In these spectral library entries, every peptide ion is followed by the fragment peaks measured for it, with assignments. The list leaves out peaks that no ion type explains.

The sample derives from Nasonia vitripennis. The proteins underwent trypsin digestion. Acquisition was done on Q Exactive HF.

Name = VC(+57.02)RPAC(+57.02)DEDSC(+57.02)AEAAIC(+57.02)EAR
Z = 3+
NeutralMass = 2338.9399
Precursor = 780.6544
        mass/charge  Relative intensity          assignment
            790.387                 100                  y7
            719.349                  88                  y6
            919.429                  72                  y8
            648.311                  68                  y5
            535.228                  63                  y4
            990.463                  53                  y9
           1103.420                  24                  b9
            416.206                  22                  b3
           1190.457                  22                 b10
            775.785                  19               b13++
           1150.495                  19                 y10
            246.155                  16                  y2
            552.213                  13                b9++
            859.352                  13                  b7
            675.739                  12               b11++
            584.296                  12                  b5
            711.257                  11               b12++
            175.118                  11                  y1
           1350.481                  11                 b11
            595.733                  10               b10++
            375.194                   6                  y3
            666.742                   6           b11-H2O++
            201.087                   5             int(AE)
            232.074                   5     int(AC(+57.02))
            901.416                   5              y8-H2O
            361.114                   5    int(C(+57.02)AE)
            744.328                   5                  b6
            494.702                   4                b8++
            688.221                   4 int(PAC(+57.02)DED)
           1421.505                   4                 b12
            587.224                   4           b10-NH3++
            268.118                   4                y4++
           1237.524                   4                 y11
            260.107                   3                  b2
            272.122                   3            int(AEA)
            329.125                   3    int(PAC(+57.02))
Assignment confidence: 99%

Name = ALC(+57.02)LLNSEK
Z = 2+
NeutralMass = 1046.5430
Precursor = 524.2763
        mass/charge  Relative intensity          assignment
             86.097                 100        immonium L/I
            157.133                  57                  a2
            129.102                  34              y1-H2O
            863.429                  28                  y7
            147.112                  24                  y1
            590.310                  23                  y5
            133.043                  21     immonium C(cam)
            185.128                  18                  b2
             84.081                  16      immonium K-NH3
            703.395                  15                  y6
            477.231                  13                  y4
            130.086                  10              y1-NH3
             84.045                  10      immonium E-H2O
            102.055                   9          immonium E
            345.157                   9                  b3
            432.211                   8                y7++
            363.185                   7                  y3
            515.766                   6     precursor-NH3++
Assignment confidence: 90%

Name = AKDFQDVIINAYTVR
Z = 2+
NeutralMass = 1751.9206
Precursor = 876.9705
        mass/charge  Relative intensity          assignment
            949.549                 100                  y8
           1163.635                  96                 y10
            836.462                  68                  y7
           1048.615                  61                  y9
           1553.790                  61                 y13
           1291.699                  59                 y11
            723.378                  52                  y6
            200.139                  40                  b2
           1438.764                  35                 y12
            804.389                  33                  b7
            705.322                  28                  b6
            175.119                  27                  y1
            315.166                  27                  b3
            590.293                  21                  b5
            136.075                  13          immonium Y
            462.232                  13                  b4
            841.447                  12               y14++
            538.298                  12                  y4
            609.331                  11                  y5
            201.123                  11             int(TV)
            297.155                  10              b3-H2O
            868.455                  10     precursor-NH3++
            434.237                   7                  a4
            173.128                   7          int(TV-CO)
            391.160                   6            int(DFQ)
            375.234                   6                  y3
            263.103                   6             int(DF)
Assignment confidence: 99%